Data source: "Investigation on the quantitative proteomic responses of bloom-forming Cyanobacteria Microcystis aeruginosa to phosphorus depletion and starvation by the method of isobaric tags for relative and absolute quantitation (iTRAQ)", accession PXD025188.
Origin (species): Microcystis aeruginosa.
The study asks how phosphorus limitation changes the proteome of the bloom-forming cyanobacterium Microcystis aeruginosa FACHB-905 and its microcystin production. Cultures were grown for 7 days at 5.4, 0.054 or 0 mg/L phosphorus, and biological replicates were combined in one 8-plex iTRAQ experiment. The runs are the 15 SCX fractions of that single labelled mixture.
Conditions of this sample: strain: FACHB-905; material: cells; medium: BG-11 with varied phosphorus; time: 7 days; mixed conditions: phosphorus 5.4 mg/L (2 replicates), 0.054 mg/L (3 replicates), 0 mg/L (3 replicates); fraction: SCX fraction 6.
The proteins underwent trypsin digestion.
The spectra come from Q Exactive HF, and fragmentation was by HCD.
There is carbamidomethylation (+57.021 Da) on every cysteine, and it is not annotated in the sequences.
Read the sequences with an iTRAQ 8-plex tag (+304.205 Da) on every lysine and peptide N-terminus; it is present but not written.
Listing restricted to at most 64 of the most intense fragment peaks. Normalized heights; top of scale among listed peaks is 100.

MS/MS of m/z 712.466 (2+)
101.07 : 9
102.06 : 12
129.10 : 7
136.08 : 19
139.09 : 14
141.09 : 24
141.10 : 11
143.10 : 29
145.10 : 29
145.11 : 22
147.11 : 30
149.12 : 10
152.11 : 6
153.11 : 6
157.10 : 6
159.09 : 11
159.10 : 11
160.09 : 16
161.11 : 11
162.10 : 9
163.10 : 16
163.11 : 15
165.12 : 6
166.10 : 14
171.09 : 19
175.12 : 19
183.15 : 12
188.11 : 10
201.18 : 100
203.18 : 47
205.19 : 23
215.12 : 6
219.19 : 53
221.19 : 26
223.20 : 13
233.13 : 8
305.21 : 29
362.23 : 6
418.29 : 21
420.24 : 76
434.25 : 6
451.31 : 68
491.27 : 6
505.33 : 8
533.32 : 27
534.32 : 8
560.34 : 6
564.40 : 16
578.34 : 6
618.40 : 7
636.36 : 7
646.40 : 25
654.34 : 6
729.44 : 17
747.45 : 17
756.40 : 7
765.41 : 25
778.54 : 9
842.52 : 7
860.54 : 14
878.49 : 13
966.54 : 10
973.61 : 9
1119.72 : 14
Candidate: DILTLLK (high, 90%) / DLLTLLK (very low, 5%)
I/L variants: identical fragment masses.
Molecular formula: C52[13C]14H118N14[15N]2O17
Theoretical neutral mass: 1422.9271 Da
Intensity explained: 26%
Fragment annotation for the leading candidate: {"b1": 420.24, "y1": 451.31, "a2": 505.33, "b2": 533.32, "y2": 564.40, "a3": 618.40, "b3": 646.40, "b4-H2O": 729.44, "b4": 747.45, "y4": 778.54, "b5-H2O": 842.52, "b5": 860.54, "b6": 973.61}